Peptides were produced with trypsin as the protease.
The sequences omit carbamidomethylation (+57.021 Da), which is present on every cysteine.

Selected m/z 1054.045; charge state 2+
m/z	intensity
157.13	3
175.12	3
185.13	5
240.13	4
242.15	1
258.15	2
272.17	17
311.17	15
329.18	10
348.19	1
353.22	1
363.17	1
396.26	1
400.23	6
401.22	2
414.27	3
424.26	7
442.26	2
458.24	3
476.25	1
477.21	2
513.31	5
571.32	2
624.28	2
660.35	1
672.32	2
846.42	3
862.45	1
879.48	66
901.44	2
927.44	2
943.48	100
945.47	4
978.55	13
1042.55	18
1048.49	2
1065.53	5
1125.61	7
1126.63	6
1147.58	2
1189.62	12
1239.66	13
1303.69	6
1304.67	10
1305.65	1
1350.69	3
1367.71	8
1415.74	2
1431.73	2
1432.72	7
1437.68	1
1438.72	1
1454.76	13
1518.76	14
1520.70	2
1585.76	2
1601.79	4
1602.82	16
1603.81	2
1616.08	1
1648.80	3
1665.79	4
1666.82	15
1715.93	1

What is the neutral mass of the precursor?
From (m/z − 1.00728) × 2 we get 2106.075 Da.

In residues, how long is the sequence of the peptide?
The peptide has 18 residues.

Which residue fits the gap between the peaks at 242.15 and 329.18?
That is a gap of 87.03, so it matches serine (S) (residue mass 87.03).

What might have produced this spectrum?
1. ALGSIFSQNFVPWM(+15.99)LQPR (confident)

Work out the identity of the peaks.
{"a2": 157.13, "y1": 175.12, "b2": 185.13, "internal LGS-H2O": 240.13, "b3": 242.15, "internal LGS": 258.15, "y2": 272.17, "b4-H2O": 311.17, "b4": 329.18, "internal SIF": 348.19, "internal FSQ": 363.17, "y3": 400.23, "a5": 414.27, "b5-H2O": 424.26, "b5": 442.26, "internal NFVP": 458.24, "internal IFSQ": 476.25, "internal FSQN": 477.21, "y4": 513.31, "b6-H2O": 571.32, "y5": 660.35, "internal PWM(+15.99)LQ": 672.32, "y7-CH4SO": 879.48, "b9-NH3": 901.44, "y7": 943.48, "y8-CH4SO": 978.55, "y8": 1042.55, "b10": 1065.53, "b11-NH3": 1147.58, "y9": 1189.62, "y10-CH4SO": 1239.66, "y11-CH4SO": 1367.71, "y11": 1431.73, "y12-CH4SO": 1454.76, "y12": 1518.76, "y13-NH3": 1648.80}